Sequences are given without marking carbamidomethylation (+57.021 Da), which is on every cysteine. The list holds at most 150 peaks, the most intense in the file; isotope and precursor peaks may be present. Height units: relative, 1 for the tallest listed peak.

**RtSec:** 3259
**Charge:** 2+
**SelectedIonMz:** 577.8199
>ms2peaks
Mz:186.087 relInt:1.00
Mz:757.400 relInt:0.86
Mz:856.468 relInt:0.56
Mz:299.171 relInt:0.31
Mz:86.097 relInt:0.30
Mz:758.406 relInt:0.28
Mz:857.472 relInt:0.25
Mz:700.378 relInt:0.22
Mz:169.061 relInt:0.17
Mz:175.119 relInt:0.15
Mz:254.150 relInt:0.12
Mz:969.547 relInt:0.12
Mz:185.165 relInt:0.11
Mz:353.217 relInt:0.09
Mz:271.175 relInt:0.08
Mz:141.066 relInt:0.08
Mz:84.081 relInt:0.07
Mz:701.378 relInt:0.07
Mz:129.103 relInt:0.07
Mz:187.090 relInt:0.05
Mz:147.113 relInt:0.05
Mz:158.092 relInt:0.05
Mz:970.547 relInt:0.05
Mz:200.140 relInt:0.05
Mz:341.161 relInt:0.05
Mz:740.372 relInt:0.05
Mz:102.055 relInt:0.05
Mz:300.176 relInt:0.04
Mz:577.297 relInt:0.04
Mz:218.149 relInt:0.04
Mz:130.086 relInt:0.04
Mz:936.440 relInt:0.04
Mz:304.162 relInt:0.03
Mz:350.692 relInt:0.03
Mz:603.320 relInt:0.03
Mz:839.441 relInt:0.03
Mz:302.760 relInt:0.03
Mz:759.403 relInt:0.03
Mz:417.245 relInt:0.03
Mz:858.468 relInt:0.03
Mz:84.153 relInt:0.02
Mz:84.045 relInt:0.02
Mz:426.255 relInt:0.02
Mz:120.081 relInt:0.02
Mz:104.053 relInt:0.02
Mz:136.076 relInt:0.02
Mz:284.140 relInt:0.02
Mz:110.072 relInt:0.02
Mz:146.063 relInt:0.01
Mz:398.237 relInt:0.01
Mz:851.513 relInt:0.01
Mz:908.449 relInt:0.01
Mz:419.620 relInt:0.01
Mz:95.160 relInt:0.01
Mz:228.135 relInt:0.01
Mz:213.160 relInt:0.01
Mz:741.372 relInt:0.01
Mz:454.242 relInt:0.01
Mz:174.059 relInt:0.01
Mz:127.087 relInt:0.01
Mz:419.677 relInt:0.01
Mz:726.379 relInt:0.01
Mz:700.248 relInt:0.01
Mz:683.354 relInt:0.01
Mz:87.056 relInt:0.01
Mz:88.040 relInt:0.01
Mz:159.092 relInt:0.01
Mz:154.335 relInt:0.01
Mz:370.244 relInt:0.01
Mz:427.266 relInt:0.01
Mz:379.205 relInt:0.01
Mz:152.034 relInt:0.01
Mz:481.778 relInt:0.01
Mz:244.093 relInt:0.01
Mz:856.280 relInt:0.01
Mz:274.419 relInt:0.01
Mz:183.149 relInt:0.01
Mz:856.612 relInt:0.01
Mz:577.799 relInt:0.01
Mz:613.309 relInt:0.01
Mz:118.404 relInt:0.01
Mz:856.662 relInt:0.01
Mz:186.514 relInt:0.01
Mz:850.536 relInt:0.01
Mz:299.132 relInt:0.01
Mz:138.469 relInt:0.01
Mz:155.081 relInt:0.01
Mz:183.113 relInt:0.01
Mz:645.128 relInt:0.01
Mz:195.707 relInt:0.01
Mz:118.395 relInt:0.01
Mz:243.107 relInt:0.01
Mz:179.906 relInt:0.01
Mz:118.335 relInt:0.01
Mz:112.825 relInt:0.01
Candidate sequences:
- ANIVGPWIER: confident, 99%
Chemical formula: C53H83N15O14; Calculated mass: 1153.6244 Da; Mass error: +0.7 ppm; Backbone bonds with an ion: 8 of 9; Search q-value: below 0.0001; Source protein: Alpha-actinin, sarcomeric (Actn, P18091); Location: 671-680; Species: Drosophila melanogaster; Neutral mass: 1153.625 Da; Order not shown by the fragments: A1-N2
Annotation: 84.045 (immonium E-H2O), 86.097 (immonium L/I), 87.056 (immonium N), 102.055 (immonium E), 127.087 (internal-GP-CO), 155.081 (internal-GP), 158.092 (a2), 159.092 (immonium W), 169.061 (b2-NH3), 175.119 (y1), 185.165 (internal-IV-CO), 186.087 (b2), 187.090 (b2 M+1), 200.140 (internal-NI-CO), 213.160 (internal-IV), 228.135 (internal-NI), 254.150 (internal-VGP), 271.175 (a3), 284.140 (internal-PW), 299.171 (b3), 300.176 (b3 M+1), 304.162 (y2), 341.161 (internal-GPW), 350.692 (y5^2), 370.244 (a4), 379.205 (y6^2), 398.237 (b4), 417.245 (y3), 454.242 (internal-GPWI), 603.320 (y4), 683.354 (y5-NH3), 700.378 (y5), 701.378 (y5 M+1), 740.372 (y6-NH3), 741.372 (y6-NH3 M+1), 757.400 (y6), 758.406 (y6 M+1), 759.403 (y6 M+2), 839.441 (y7-NH3), 856.468 (y7), 857.472 (y7 M+1), 969.547 (y8), 970.547 (y8 M+1)

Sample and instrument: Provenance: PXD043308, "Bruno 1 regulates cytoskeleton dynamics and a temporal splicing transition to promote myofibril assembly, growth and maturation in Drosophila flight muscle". This one is from Drosophila melanogaster. Recorded for this sample: material: flight muscle. Enzymatic digestion was performed using trypsin. Setup: Q Exactive HF, HCD.